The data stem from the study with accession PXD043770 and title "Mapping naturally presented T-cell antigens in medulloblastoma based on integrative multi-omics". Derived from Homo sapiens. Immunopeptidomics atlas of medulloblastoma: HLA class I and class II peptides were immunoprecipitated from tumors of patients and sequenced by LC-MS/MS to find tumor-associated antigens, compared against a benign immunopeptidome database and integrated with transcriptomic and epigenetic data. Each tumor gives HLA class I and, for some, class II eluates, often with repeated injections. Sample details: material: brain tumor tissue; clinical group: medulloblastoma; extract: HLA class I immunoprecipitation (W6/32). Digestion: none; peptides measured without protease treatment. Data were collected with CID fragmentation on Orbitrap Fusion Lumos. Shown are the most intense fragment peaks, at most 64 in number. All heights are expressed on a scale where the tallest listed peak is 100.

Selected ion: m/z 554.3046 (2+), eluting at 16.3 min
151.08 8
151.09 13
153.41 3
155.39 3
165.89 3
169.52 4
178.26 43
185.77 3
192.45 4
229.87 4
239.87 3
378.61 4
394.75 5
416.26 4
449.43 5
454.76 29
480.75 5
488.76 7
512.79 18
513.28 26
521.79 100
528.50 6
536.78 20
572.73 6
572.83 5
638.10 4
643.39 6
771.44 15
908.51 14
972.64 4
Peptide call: AQHQQVRQI
ID confidence: 0.99
Could also be: -
PTMs: none; Calculated mass: 1106.5945 Da; Precursor mass error: +0.1 ppm; Bond coverage: 5 of 8; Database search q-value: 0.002; Protein: Small ribosomal subunit protein eS1 (RPS3A, P61247); Protein's organism: Homo sapiens; Precursor neutral mass: 1106.595 Da
Peak labels: y3 (416.26), y5 (643.39), y6 (771.44), y7 (908.51), y7^2 (454.76), b8^2 (488.76)